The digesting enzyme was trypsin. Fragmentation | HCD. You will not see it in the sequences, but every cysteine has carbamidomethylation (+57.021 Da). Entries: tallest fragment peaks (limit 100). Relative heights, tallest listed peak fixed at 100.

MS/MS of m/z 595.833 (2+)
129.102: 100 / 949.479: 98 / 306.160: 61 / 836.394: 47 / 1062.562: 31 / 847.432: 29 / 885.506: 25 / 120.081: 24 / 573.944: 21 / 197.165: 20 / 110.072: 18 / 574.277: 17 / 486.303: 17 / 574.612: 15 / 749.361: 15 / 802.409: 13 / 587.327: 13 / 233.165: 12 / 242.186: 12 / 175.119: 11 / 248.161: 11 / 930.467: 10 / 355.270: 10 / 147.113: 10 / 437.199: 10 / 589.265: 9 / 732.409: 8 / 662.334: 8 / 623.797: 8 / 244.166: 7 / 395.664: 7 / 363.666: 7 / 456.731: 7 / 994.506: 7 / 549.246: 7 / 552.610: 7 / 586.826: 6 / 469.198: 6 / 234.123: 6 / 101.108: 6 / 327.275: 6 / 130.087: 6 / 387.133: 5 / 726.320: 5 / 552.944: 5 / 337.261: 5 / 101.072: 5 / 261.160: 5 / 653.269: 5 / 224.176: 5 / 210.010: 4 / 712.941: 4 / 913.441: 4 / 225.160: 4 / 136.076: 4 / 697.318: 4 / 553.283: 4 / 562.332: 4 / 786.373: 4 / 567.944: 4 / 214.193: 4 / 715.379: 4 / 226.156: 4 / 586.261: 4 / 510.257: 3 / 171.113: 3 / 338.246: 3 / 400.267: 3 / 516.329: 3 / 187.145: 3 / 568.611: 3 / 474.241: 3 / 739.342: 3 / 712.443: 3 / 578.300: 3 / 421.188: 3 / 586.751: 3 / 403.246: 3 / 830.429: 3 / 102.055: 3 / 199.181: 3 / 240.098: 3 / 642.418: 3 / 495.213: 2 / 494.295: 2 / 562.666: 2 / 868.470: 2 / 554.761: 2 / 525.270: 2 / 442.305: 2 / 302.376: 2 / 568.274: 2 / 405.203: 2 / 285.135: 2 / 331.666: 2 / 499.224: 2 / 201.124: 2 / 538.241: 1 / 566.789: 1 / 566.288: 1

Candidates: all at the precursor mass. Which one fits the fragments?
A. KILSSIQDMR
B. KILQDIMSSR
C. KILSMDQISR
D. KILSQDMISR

A, i.e. KILSSIQDMR.

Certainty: 99%
Peak identities: 101.072 [Imm-Q], 101.108 [a1], 175.119 [y1], 201.124 [internal LS], 214.193 [a2], 224.176 [b2-H2O], 225.160 [b2-NH3], 242.186 [b2], 306.160 [y2], 327.275 [a3], 331.666 [y5++], 337.261 [b3-H2O], 338.246 [b3-NH3], 355.270 [b3], 421.188 [y3], 442.305 [b4], 549.246 [y4], 586.826 [prec-H2O++], 642.418 [b6], 662.334 [y5], 749.361 [y6], 836.394 [y7], 885.506 [b8], 949.479 [y8], 1062.562 [y9]